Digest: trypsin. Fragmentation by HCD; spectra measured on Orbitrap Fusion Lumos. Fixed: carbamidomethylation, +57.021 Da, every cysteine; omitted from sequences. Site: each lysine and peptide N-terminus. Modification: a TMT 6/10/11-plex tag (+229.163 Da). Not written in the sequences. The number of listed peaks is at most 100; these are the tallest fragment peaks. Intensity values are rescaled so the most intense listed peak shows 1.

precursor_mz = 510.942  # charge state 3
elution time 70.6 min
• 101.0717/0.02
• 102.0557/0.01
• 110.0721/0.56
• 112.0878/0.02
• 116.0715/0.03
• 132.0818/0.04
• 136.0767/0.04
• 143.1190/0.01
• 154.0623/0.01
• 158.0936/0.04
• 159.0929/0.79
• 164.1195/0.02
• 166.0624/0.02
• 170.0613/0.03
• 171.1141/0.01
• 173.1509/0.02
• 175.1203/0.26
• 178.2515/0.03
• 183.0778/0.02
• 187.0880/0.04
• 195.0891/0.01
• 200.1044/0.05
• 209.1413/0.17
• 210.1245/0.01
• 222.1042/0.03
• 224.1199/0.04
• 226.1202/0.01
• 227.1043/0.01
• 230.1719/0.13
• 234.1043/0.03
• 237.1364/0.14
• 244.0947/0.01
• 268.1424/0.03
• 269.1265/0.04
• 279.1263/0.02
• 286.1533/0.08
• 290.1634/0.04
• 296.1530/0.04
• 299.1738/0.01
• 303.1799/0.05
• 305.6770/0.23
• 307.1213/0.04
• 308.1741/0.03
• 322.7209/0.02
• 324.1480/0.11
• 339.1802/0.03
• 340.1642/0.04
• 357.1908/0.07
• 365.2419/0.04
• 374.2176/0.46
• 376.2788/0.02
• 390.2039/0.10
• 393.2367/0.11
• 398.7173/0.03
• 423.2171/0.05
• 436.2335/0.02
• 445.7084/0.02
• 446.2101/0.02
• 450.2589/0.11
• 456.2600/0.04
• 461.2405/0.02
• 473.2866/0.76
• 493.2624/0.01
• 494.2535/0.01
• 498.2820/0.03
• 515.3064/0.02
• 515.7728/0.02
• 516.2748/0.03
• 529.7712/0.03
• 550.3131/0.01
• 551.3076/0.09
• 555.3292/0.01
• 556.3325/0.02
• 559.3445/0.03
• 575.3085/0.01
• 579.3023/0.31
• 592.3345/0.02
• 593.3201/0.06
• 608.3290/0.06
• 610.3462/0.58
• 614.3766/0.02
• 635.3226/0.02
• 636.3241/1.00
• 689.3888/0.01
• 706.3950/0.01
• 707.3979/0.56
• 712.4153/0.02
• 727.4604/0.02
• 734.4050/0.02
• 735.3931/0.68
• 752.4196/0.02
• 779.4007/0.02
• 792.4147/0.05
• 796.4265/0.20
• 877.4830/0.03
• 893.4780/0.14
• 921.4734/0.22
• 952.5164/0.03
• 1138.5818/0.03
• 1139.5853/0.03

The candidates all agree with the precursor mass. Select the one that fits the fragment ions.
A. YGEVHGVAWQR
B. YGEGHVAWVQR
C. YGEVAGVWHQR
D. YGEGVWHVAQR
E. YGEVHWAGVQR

The peptide is YGEGVWHVAQR (D). Per candidate, the matched b and y ions number 7 for A, 8 for B, 7 for C, 17 for D and 7 for E.

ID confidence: firm, 99%
Identified fragments:
636.3241: b4
159.0929: imm W
473.2866: y4
735.3931: b5
610.3462: y5
707.3979: a5
110.0721: imm H
374.2176: y3
579.3023: b3
175.1203: y1
305.6770: y5(2+)
921.4734: b6
796.4265: y6
209.1413: int(HV-28)
237.1364: int(HV)
893.4780: a6
230.1719: intact tag
450.2589: b2
324.1480: int(WH)
393.2367: b1
390.2039: y6-17(2+)
551.3076: a3
286.1533: y2-17
357.1908: y3-17
593.3201: y5-17
608.3290: a4
423.2171: int(VWH)
200.1044: int(AQ)
303.1799: y2
136.0767: imm Y
456.2600: y4-17
158.0936: y1-17
365.2419: a1
296.1530: int(WH-28)
1139.5853: b8-18
529.7712: b7(2+)
1138.5818: y10
398.7173: y6(2+)
308.1741: int(HVA)
952.5164: y8
112.0878: imm R-17
779.4007: y6-17
101.0717: imm Q
436.2335: int(HVAQ)
171.1141: int(VA)
299.1738: int(VAQ)
102.0557: imm E
143.1190: int(VA-28)
244.0947: int(GEG)
494.2535: int(WHVA)